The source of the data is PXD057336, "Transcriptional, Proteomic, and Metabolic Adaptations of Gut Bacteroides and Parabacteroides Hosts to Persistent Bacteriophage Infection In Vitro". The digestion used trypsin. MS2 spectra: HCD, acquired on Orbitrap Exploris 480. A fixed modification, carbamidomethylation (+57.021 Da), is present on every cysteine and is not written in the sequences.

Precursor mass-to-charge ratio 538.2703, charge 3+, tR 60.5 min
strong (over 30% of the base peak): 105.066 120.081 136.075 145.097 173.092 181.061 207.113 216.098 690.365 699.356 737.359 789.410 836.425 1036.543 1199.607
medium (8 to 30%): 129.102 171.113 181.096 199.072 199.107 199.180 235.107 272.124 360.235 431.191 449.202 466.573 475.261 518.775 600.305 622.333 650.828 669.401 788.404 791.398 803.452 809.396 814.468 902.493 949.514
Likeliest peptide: SQPTYSIVDFDKGR, probability 99%
Molecular formula: C71H109N19O24 | Theoretical neutral mass: 1611.7893 Da | Precursor error: -0.1 ppm | Explained intensity: 53% | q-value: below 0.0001 | Order taken from the database: S1-Q2, K12-R14
What each peak is:
120.081	immonium F
136.075	immonium Y
171.113	internal PT-CO
181.096	internal PT-H2O
199.072	b2-NH3
199.107	internal PT
216.098	b2
360.235	y3
449.202	internal PTYS
466.573	y12+++
475.261	y4
518.775	y9++
600.305	y10++
622.333	y5
650.828	y11++
699.356	y12++
737.359	y6
836.425	y7
949.514	y8
1036.543	y9
1199.607	y10